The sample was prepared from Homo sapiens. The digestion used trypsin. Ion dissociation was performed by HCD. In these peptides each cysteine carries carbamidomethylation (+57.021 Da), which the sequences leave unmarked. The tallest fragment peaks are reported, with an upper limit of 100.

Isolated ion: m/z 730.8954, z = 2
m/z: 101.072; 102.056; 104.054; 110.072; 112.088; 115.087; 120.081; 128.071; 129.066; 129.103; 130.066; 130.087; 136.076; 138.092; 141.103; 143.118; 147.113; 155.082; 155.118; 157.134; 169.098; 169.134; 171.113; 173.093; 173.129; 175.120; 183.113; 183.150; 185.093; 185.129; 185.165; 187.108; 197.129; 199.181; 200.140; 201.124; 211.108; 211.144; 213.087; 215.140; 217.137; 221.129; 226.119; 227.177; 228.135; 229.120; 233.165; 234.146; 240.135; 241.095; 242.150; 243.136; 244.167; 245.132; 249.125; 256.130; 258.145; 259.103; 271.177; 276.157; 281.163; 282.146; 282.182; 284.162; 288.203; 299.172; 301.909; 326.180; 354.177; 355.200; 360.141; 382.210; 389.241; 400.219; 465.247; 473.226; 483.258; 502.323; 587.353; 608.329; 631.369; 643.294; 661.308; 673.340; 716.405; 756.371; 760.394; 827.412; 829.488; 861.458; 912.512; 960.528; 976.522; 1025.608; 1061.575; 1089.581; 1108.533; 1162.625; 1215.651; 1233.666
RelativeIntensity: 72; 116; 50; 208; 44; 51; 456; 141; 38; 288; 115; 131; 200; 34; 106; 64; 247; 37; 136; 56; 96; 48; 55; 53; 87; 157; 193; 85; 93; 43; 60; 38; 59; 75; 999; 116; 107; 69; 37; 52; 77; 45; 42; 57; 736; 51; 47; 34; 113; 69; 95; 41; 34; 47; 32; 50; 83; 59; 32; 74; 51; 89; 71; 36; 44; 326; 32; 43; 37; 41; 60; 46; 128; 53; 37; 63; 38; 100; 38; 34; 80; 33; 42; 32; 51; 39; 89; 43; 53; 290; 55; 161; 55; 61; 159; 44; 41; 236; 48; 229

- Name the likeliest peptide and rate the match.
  {"NLATTVTEEILEK": "99%"}

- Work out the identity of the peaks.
  147.11 [y1], 276.16 [y2], 389.24 [y3], 502.32 [y4], 631.37 [y5], 861.46 [y7], 960.53 [y8], 1061.58 [y9], 1162.63 [y10], 1233.67 [y11], 228.14 [b2], 299.17 [b3], 400.22 [b4], 129.10 [y1-H2O], 130.09 [y1-NH3], 258.15 [y2-H2O], 1215.65 [y11-H2O], 608.33 [y11-H2O(2+)], 211.11 [b2-NH3], 281.16 [b3-H2O], 282.15 [b3-NH3], 382.21 [b4-H2O], 483.26 [b5-H2O], 200.14 [a2], 271.18 [a3], 155.08 [AT-H2O internal], 157.13 [LA-CO internal], 173.09 [AT internal], 173.13 [TV-CO internal], 183.11 [TV-H2O internal], 185.13 [LA internal], 199.18 [IL-CO internal], 201.12 [TV internal], 215.14 [EI-CO internal], 227.18 [IL internal], 243.14 [EI internal], 360.14 [TEE internal], 473.23 [TEEI internal], 102.06 [imm(E)]

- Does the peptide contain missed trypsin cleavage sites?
  Zero missed sites.